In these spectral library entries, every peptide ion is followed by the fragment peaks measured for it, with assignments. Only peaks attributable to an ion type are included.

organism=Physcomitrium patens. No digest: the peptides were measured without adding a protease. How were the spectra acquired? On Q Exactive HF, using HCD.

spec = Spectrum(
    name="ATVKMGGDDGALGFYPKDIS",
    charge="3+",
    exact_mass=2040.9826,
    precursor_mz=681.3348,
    moz=np.array([173.092, 226.155, 254.150, 341.182, 454.266, 457.707, 462.256, 466.711, 502.230, 504.246, 531.297, 559.309, 722.373, 869.442, 875.395, 912.436, 926.463, 932.415, 985.444, 1003.453, 1039.546, 1116.534, 1173.556, 1320.627, 1483.687]),
    int=np.array([6, 30, 7, 26, 28, 7, 8, 17, 9, 9, 9, 100, 39, 16, 6, 46, 62, 42, 16, 100, 12, 8, 19, 11, 11]),
    ion=["b2", "internal PK", "b3-H2O", "internal PKD", "internal PKDI", "b10-H2O++", "y4", "b10++", "b11++", "internal YPKD", "b5", "y5", "y6", "y7", "b9", "b18++", "y8", "b10", "b11-H2O", "b11", "y9", "b12", "b13", "b14", "b15"]
)
Reliability: 0.99

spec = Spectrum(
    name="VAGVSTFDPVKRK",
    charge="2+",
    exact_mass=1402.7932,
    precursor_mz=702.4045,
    moz=np.array([129.102, 143.118, 171.113, 228.134, 299.208, 303.214, 327.203, 414.235, 497.272, 539.307, 588.838, 617.352, 627.430, 629.350, 652.870, 693.400, 742.457, 777.378, 889.524, 990.573, 1077.604, 1176.668, 1233.694]),
    int=np.array([11, 8, 18, 46, 45, 9, 21, 5, 5, 24, 10, 51, 100, 5, 40, 19, 21, 21, 21, 28, 98, 4, 19]),
    ion=["y1-H2O", "a2", "b2", "b3", "a4", "y2", "b4", "b5", "b6-H2O", "y9++", "y10++", "y11++", "y5", "b12++", "y12++", "precursor-H2O++", "y6", "b8", "y7", "y8", "y9", "y10", "y11"]
)
Reliability: 0.99